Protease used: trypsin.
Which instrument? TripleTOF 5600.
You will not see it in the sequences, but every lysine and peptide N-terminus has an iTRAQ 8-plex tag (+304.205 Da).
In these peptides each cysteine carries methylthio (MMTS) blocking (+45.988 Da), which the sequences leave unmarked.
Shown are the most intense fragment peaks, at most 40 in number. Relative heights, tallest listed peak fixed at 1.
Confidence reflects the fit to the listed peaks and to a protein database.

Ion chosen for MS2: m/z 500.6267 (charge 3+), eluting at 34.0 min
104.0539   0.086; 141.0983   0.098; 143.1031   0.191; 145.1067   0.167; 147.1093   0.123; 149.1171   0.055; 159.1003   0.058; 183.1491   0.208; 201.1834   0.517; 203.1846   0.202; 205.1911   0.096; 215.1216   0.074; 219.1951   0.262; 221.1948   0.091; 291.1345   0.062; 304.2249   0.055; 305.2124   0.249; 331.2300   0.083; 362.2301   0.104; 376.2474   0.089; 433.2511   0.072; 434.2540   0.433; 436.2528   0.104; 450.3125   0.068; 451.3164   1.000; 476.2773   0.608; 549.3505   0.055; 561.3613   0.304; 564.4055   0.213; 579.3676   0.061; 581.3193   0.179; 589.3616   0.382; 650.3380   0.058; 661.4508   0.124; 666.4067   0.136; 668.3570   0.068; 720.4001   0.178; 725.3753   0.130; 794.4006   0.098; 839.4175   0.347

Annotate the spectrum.
y_1 +K at 451.3164, y_2 +I at 564.4055, y_3 +P at 661.4508, y_3^2+ at 331.2300, b_1 +E at 434.2540, b_2 +F at 581.3193, b_3 +S at 668.3570, b_4 +G at 725.3753, b_5 +N at 839.4175, b_3-H2O at 650.3380, intact tag at 305.2124

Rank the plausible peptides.
EFSGNPIK
Reliability: secure
Other candidates: none in contention

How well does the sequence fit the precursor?
The expected m/z is 500.6274, making the error -1.5 ppm.

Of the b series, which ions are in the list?
b1, b2, b3, b4 and b5.